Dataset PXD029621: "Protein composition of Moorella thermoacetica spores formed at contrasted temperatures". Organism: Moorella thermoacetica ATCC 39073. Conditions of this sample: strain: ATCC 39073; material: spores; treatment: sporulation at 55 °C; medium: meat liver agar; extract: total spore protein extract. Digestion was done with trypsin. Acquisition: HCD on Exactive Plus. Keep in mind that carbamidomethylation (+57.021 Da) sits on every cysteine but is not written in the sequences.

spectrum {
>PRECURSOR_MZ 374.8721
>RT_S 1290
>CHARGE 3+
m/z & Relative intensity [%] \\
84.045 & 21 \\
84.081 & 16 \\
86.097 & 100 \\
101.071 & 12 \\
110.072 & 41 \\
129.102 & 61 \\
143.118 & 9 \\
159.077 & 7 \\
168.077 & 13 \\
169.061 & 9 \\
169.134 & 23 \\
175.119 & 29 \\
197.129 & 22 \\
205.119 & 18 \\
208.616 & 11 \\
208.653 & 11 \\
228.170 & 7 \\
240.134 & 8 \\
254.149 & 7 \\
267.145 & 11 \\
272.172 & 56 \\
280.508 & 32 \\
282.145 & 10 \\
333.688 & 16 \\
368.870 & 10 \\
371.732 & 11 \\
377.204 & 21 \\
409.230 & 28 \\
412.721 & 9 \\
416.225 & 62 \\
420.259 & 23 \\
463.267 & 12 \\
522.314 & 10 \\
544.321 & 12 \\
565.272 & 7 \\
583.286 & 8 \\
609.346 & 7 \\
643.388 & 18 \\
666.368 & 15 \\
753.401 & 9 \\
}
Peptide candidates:
  QGLASGSLHPR | confident, 99%
Formula: C47H79N17O15 | Precursor mass error: +0.3 ppm | Intensity explained: 55% | Measured neutral mass: 1121.594 Da
Ion assignments:
* 84.045 = immonium Q-NH3
* 86.097 = immonium L/I
* 101.071 = a(1)
* 110.072 = immonium H
* 159.077 = AS internal
* 168.077 = b(2)-H2O
* 169.061 = b(2)-NH3
* 175.119 = y(1)
* 205.119 = y(3)^2
* 272.172 = y(2)
* 282.145 = b(3)-NH3
* 333.688 = y(6)^2
* 368.870 = prec-H2O^3
* 377.204 = y(7)^2
* 409.230 = y(3)
* 412.721 = y(8)^2
* 522.314 = y(4)
* 583.286 = b(7)-H2O
* 609.346 = y(5)
* 666.368 = y(6)
* 753.401 = y(7)